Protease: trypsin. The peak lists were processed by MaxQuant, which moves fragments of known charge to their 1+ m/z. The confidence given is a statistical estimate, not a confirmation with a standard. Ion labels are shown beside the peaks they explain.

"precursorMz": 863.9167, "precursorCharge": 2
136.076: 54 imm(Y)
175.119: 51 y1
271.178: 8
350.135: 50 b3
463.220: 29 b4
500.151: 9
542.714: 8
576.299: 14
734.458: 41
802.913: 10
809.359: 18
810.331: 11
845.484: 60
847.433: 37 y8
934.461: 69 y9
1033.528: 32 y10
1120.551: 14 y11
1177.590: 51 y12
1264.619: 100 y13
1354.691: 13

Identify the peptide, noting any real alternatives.
ADYLSGSVSGSLQATDR
Estimated confidence: almost certain

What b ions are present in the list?
b3 and b4.

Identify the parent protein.
SFRICE_002237 (LOC118274076, A0A2H1VVV2, Spodoptera frugiperda), residues 192 to 208 (other genes whose proteins hold it: 1).